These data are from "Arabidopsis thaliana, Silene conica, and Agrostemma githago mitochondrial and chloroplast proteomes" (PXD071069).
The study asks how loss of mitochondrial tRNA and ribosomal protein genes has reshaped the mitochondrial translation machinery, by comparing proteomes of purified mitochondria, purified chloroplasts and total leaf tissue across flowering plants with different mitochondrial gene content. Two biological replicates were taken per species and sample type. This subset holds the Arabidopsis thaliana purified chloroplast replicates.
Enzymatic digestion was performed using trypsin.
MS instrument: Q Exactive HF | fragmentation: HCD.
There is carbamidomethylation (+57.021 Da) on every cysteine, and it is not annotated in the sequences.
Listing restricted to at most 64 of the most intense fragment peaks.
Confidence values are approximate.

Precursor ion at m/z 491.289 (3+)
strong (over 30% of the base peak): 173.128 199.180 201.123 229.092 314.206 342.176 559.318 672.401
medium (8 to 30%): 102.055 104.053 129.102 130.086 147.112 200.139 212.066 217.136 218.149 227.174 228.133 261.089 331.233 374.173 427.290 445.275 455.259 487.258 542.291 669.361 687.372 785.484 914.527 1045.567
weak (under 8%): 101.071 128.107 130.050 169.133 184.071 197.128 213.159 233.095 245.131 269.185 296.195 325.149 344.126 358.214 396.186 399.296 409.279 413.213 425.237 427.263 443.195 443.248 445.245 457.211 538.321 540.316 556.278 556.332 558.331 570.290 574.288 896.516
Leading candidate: TVLIMELINNIAK, probability 99%
Formula: C66H118N16O19S
Theoretical neutral mass: 1470.8480 Da
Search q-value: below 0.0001
Neutral mass: 1470.845 Da
Fragment assignments:
m/z 102.055: Imm-E
m/z 104.053: Imm-M
m/z 129.102: y1-H2O
m/z 130.086: y1-NH3
m/z 147.112: y1
m/z 173.128: a2
m/z 199.180: LI-CO internal
m/z 200.139: y2-H2O
m/z 201.123: b2
m/z 213.159: VL internal
m/z 217.136: IM-CO internal
m/z 218.149: y2
m/z 227.174: LI internal
m/z 228.133: IN internal
m/z 229.092: NN internal
m/z 233.095: ME-CO internal
m/z 245.131: IM internal
m/z 261.089: ME internal
m/z 296.195: b3-H2O
m/z 314.206: b3
m/z 331.233: y3
m/z 342.176: INN internal
m/z 358.214: LIM internal
m/z 374.173: IME internal
m/z 399.296: a4
m/z 409.279: b4-H2O
m/z 413.213: NNIA internal
m/z 427.263: y4-H2O
m/z 427.290: b4
m/z 445.275: y4
m/z 455.259: LINN internal
m/z 487.258: LIME internal
m/z 540.316: b5-H2O
m/z 542.291: y5-NH3
m/z 558.331: b5
m/z 559.318: y5
m/z 669.361: b6-H2O
m/z 672.401: y6
m/z 687.372: b6
m/z 785.484: y7
m/z 896.516: y8-H2O
m/z 914.527: y8
m/z 1045.567: y9